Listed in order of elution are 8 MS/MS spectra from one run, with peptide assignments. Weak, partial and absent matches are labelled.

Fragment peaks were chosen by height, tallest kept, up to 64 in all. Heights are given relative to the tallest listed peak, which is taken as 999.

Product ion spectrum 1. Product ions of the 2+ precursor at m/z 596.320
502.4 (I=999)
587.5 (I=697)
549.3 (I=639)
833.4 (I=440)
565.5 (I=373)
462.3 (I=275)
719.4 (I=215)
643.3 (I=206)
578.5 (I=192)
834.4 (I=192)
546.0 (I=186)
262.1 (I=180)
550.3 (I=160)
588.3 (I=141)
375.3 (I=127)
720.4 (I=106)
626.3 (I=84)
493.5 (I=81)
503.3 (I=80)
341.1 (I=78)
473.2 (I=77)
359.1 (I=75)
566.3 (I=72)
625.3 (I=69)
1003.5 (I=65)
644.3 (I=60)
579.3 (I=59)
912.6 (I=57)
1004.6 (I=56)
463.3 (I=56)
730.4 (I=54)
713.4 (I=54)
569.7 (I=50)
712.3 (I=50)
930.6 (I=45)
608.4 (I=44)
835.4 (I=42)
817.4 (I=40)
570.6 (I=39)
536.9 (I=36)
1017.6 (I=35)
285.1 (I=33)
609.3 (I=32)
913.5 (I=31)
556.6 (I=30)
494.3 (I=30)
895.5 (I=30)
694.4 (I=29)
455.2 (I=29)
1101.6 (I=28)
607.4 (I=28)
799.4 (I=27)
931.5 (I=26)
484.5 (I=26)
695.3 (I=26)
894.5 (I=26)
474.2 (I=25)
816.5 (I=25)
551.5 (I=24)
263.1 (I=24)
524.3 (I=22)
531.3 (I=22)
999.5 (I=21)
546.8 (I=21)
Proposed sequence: TSK(ac)NK(ac)SSLSR [90%]
Modifications: acetylation on K3 and acetylation on K5 | Order not fixed by the main ion series: none
Fragment annotation:
502.4: y8++
587.5: parent-H2O++
549.3: y5
833.4: y7
462.3: y4
719.4: y6
643.3: b5
834.4: y7 isotope
546.0: y9++
262.1: y2
550.3: y5 isotope
375.3: y3
720.4: y6 isotope
626.3: b5-NH3
493.5: y8-H2O++
341.1: b3-H2O
473.2: b4
359.1: b3
625.3: b5-H2O
1003.5: y8
644.3: b5 isotope
463.3: y4 isotope
730.4: b6
713.4: b6-NH3
712.3: b6-H2O
930.6: b8
817.4: b7
1017.6: b9
455.2: b4-H2O
799.4: b7-H2O
931.5: b8 isotope
474.2: b4 isotope
816.5: y7-NH3
531.3: y5-H2O
999.5: b9-H2O

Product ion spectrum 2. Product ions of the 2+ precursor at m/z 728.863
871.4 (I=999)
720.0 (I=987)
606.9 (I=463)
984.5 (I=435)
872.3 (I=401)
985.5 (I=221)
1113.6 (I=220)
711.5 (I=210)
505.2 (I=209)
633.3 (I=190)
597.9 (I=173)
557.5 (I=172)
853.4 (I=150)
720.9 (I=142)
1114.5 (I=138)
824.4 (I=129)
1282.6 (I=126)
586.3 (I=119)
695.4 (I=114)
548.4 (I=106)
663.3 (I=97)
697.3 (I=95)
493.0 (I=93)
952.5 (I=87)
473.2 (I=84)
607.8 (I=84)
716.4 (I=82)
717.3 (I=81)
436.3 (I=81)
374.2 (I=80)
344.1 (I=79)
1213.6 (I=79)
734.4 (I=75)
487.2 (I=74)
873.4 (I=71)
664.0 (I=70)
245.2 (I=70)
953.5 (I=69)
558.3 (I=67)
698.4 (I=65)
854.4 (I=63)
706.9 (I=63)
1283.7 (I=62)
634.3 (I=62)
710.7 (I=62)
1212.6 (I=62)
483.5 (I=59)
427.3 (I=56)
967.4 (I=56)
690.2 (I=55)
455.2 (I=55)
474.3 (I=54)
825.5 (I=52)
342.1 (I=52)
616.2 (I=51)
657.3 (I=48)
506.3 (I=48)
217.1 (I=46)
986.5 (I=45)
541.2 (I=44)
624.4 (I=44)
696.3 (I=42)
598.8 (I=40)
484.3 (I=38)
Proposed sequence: MLVELHTQSQDR [99%]
Modifications: none | Peptide ends: one end was not made by the enzyme | Order not fixed by the main ion series: S9-D11
Fragment annotation:
871.4: y7
720.0: parent-H2O++
606.9: y10++
984.5: y8
872.3: y7 isotope
985.5: y8 isotope
1113.6: y9
505.2: y4
633.3: y5
597.9: y10-H2O++
557.5: y9++
853.4: y7-H2O
1114.5: y9 isotope
824.4: b7
1282.6: b11
586.3: b5
695.4: a6
548.4: y9-H2O++
663.3: y11++
493.0: y8++
952.5: b8
473.2: b4
716.4: y6-H2O
436.3: y7++
344.1: b3
734.4: y6
487.2: y4-H2O
245.2: b2
1283.7: b11 isotope
634.3: y5 isotope
1212.6: y10
967.4: y8-NH3
455.2: b4-H2O
825.5: b7 isotope
616.2: y5-NH3
506.3: y4 isotope
217.1: a2

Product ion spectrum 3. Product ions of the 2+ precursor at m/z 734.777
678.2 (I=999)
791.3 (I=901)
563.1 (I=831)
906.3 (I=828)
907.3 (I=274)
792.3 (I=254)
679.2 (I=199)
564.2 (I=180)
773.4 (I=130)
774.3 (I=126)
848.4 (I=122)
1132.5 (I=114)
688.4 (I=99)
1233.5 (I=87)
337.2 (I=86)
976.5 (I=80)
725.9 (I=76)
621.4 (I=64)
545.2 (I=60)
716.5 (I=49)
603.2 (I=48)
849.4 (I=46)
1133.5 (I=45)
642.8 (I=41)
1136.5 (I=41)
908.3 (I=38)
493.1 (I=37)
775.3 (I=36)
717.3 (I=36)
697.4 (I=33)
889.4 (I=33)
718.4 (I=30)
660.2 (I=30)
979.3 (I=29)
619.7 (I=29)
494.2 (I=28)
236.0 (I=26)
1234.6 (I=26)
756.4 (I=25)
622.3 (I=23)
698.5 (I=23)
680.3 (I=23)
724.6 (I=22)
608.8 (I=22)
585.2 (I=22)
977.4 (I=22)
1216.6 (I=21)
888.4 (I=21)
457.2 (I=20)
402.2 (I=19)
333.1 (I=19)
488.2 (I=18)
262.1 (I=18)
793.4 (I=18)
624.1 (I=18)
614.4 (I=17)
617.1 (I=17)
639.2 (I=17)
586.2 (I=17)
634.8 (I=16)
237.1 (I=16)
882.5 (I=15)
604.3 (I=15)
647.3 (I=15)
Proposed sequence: TC(cam)AC(cam)QGLDPETC(cam)G [99%]
Modifications: carbamidomethylation on C2, carbamidomethylation on C4 and carbamidomethylation on C12 | Peptide ends: one end was not made by the enzyme | Order not fixed by the main ion series: T1-A3, L7-D8, P9-E10, C12-G13
Fragment annotation:
678.2: y6 or b6
791.3: y7
563.1: y5
906.3: b8
907.3: b8 isotope
792.3: y7 isotope
564.2: y5 isotope
773.4: b7-H2O or y7-H2O
848.4: y8
1132.5: b10
1233.5: b11
337.2: y3
976.5: y9
725.9: parent-H2O++
621.4: b5
545.2: y5-H2O
603.2: b5-H2O
849.4: y8 isotope
1133.5: b10 isotope
1136.5: y10
493.1: b4
889.4: b8-NH3
236.0: y2
1234.6: b11 isotope
622.3: b5 isotope
977.4: y9 isotope
1216.6: b11-NH3
888.4: b8-H2O

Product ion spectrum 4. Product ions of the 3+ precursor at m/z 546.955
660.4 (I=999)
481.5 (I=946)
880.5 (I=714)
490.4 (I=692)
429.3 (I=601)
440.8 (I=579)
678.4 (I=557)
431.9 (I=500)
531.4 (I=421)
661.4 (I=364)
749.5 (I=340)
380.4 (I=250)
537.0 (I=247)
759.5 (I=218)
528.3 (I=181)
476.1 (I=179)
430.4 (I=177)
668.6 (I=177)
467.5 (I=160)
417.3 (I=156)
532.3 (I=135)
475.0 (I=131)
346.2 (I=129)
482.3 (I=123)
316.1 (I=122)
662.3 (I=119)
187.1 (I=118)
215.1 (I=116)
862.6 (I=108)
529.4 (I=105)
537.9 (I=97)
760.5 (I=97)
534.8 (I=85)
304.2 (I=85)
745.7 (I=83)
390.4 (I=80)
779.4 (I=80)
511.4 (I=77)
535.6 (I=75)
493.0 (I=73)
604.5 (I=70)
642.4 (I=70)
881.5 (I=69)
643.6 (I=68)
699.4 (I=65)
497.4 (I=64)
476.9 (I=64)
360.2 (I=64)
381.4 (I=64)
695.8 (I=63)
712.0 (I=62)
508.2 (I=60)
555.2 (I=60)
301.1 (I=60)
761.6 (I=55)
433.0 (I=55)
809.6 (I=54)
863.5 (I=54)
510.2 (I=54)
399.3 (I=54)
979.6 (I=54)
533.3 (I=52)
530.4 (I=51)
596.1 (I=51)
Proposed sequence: VVHASDK(ac)TVEVKPGM [99%]
Modifications: acetylation on K7 | Peptide ends: one end was not made by the enzyme | Order not fixed by the main ion series: V1-K7, P13-G14
Fragment annotation:
660.4: y6
880.5: b8
490.4: b9++
440.8: b8++
431.9: b8-H2O++
531.4: y5
661.4: y6 isotope
380.4: y7++
759.5: y7
668.6: b12++
532.3: y5 isotope
760.5: y7 isotope
304.2: y3
745.7: b14++
390.4: b7++
779.4: b7
604.5: b11++
642.4: y6-H2O
881.5: b8 isotope
712.0: y13-H2O++
979.6: b9

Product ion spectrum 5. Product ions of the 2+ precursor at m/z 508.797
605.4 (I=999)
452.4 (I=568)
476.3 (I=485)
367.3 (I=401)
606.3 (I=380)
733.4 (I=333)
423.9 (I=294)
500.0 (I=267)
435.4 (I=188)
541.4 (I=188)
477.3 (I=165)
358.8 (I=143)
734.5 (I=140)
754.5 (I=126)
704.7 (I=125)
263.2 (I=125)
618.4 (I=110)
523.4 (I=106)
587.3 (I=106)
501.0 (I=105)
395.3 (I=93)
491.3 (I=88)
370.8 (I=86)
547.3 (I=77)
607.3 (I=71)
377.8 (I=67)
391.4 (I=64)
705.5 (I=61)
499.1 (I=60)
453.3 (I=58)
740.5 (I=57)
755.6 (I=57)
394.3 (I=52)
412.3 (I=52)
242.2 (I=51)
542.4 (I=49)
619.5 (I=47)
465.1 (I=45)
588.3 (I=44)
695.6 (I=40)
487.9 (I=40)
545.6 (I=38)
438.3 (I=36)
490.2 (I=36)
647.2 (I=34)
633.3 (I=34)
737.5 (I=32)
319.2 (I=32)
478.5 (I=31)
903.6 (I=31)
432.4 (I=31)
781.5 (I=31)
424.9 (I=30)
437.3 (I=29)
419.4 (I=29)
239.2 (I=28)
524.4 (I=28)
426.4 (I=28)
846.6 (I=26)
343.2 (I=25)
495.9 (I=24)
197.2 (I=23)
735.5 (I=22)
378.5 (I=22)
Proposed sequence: LGLKEGRPF [99%]
Modifications: none | Peptide ends: one end was not made by the enzyme | Order not fixed by the main ion series: P8-F9
Fragment annotation:
605.4: y5
452.4: y8++
476.3: y4
367.3: y6++
606.3: y5 isotope
733.4: y6
423.9: y7++
500.0: parent-H2O++
541.4: b5
477.3: y4 isotope
734.5: y6 isotope
754.5: b7
263.2: y2
523.4: b5-H2O
587.3: y5-H2O
395.3: b4-NH3
755.6: b7 isotope
394.3: b4-H2O
412.3: b4
542.4: b5 isotope
737.5: b7-NH3
903.6: y8
419.4: y3
846.6: y7

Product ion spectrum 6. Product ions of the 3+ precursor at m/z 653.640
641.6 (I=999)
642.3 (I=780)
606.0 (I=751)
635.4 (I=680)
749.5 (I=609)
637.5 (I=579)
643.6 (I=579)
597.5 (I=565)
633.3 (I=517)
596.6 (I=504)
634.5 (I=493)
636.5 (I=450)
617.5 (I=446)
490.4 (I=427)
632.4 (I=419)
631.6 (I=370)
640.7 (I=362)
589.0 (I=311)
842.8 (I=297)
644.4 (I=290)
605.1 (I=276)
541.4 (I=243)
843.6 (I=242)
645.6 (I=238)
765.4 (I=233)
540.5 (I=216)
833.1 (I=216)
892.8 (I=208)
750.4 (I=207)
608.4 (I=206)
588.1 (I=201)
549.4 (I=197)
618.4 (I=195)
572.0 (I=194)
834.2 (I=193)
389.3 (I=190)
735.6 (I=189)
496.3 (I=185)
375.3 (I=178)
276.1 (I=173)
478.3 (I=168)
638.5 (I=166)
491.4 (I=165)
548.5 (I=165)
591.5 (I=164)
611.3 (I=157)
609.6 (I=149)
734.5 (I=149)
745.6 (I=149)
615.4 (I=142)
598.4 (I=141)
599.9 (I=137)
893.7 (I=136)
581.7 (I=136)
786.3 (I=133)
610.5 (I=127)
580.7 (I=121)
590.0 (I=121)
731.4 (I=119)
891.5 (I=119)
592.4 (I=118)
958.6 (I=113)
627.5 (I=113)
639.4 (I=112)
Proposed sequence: DLHN(-nh3)M(ox)QNGSTLVC(cam)TLTR [30%]; DLHNM(ox)Q(-nh3)NGSTLVC(cam)TLTR [25%]; DLHNM(ox)QN(-nh3)GSTLVC(cam)TLTR [10%]
The peaks do not settle the modification site.
Fragment annotation, assuming the first:
606.0: b11++
749.5: y6
490.4: y4
842.8: b15++
750.4: y6 isotope
549.4: b10++
389.3: y3
735.6: b13++
276.1: y2
491.4: y4 isotope
611.3: y11++
731.4: y6-H2O

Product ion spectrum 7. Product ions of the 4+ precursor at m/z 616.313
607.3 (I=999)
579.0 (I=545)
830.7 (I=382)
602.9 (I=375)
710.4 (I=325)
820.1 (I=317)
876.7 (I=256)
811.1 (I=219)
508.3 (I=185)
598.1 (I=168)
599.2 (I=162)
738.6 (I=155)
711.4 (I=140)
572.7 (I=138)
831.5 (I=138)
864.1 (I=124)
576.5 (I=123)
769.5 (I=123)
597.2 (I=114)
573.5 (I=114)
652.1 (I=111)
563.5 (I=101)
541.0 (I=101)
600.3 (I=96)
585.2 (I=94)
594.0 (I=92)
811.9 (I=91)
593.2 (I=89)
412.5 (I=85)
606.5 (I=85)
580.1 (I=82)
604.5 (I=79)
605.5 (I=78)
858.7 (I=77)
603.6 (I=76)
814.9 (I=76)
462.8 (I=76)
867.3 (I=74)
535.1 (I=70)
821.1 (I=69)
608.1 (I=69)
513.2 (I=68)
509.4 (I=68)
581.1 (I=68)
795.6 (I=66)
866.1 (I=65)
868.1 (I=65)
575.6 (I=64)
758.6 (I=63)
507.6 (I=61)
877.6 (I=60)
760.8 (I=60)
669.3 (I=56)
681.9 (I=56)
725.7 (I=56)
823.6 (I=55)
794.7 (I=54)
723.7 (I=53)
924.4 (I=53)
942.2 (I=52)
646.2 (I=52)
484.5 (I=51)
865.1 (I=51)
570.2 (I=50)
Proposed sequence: EEEKLESHLQNLSTLMAPTYK at M+1 [85%]
Modifications: none | Order not fixed by the main ion series: E1-S13, M16-A17, P18-K21
Fragment annotation:
710.4: y6
820.1: b14++
876.7: b15++
811.1: b14-H2O++
508.3: y4
711.4: y6 isotope
769.5: b13++
412.5: y7++
509.4: y4 isotope
823.6: y7
924.4: y8

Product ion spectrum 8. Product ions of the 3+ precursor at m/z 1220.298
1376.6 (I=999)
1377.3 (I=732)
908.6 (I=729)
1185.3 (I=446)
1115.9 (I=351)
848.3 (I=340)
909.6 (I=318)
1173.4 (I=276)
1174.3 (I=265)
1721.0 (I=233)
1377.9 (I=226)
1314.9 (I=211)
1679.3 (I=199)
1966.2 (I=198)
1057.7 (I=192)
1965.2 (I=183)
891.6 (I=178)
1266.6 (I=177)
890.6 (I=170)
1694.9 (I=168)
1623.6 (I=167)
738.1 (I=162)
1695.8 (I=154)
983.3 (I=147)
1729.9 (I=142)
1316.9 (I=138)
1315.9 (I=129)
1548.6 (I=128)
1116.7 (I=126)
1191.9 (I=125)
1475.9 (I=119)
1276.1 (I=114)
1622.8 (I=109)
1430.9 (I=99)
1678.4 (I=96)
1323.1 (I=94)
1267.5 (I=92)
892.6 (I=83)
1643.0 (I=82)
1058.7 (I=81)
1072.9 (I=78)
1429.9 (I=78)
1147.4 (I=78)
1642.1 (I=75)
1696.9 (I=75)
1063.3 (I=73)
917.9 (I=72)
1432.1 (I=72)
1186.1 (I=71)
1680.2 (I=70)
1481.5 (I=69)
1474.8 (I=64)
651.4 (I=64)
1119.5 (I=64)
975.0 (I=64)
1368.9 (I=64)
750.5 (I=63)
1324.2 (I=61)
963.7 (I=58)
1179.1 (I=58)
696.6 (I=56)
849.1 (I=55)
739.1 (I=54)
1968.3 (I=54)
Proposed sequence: LIAGPAANSLPPIVDPDPLIPC(cam)DLMDGRDAFLTLA [90%]
Modifications: carbamidomethylation on C22 | Peptide ends: one end was not made by the enzyme | Order not fixed by the main ion series: L1-L10, P11-V14, P16-D17, P18-I20, P21-D26, D29-A30, F31-L32, T33-A35
Fragment annotation:
1376.6: y25++
1377.3: b27++
908.6: b10
1115.9: y20++
848.3: y15++
909.6: b10 isotope
1173.4: y21++
1314.9: b14
1966.2: b20 isotope
1965.2: b20
891.6: b10-NH3
890.6: b10-H2O
1694.9: y15
1695.8: y15 isotope
983.3: b20++
1315.9: b14 isotope
1548.6: b30++
1678.4: b32++
892.6: b10-NH3 isotope
1643.0: b17 isotope
1429.9: b15
1642.1: b17
750.5: y7
963.7: y9

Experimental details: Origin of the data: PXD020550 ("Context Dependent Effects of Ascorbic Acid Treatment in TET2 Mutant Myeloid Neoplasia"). The sample originates from Homo sapiens. The study examines how ascorbic acid restores TET2 dioxygenase activity in TET2-mutant myeloid neoplasia and how lysine acetylation of TET2 modulates this effect. These runs are LC-MS/MS analyses of TET2 protein, ectopically expressed in HEK293T cells and immunoprecipitated, to map lysine acetylation sites. The proteins underwent trypsin digestion. Instrument: LTQ Orbitrap Elite (fragmentation by CID). Low-resolution MS/MS; allow 0.5 m/z on fragment masses.